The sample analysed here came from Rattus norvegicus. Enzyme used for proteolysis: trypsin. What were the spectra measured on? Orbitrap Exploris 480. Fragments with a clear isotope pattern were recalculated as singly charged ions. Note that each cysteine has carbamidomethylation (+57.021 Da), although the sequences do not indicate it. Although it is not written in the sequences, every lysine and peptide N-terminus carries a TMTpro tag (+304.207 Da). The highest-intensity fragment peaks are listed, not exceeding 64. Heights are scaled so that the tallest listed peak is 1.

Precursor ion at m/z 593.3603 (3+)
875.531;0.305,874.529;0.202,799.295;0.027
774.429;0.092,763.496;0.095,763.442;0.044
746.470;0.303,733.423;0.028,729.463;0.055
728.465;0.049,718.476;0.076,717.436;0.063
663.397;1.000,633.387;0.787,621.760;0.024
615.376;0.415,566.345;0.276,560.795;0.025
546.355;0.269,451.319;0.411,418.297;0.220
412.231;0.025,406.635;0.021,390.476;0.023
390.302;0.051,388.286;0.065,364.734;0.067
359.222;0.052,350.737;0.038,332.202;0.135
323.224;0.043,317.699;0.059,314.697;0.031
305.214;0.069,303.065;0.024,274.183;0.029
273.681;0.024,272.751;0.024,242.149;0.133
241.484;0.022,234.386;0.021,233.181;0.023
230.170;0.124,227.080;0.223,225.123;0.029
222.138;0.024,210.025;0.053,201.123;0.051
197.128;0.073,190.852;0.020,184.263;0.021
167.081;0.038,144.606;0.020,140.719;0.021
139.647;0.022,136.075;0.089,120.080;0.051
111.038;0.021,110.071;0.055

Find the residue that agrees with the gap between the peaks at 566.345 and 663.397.
The spacing comes out at 97.052. That corresponds to proline (P), residue mass 97.053.

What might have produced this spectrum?
LQSLQLQPDK (confidence 0.99)

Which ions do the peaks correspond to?
451.319: y1
566.345: y2
663.397: y3
332.202: y3(2+)
418.297: b1
546.355: b2
633.387: b3
746.470: b4
874.529: b5
774.429: y4-NH3
615.376: b3-H2O
728.465: b4-H2O
390.302: a1
718.476: a4
201.123: int(SL)
242.149: int(LQ)
305.214: whole tag

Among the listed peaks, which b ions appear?
b1, b2, b3, b4 and b5.

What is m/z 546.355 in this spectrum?
mz=546.355; ion=b2; description=the first 2 residues (LQ), charge 1+